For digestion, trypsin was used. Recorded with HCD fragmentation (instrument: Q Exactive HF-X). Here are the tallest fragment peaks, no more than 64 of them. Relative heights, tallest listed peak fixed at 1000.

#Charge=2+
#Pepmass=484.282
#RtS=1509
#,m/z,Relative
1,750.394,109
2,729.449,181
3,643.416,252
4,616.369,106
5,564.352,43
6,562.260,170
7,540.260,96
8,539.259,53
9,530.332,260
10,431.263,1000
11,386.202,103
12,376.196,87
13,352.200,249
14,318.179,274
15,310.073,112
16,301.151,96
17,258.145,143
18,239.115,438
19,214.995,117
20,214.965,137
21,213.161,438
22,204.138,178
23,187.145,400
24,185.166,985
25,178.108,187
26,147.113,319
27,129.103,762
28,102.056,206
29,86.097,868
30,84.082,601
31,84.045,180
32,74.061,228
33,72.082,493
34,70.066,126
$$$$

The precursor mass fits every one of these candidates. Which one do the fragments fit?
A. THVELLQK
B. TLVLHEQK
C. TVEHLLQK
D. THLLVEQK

Which one? D, THLLVEQK.

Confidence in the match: almost certain
Identified fragments: 147.113 [y1], 616.369 [y5], 729.449 [y6], 239.115 [b2], 352.200 [b3], 564.352 [b5], 129.103 [y1-H2O], 258.145 [y2-NH3], 386.202 [y3-H2O], 74.061 [a1], 72.082 [imm V], 84.045 [imm E-H2O], 84.082 [imm K-NH3], 86.097 [imm L/I], 102.056 [imm E]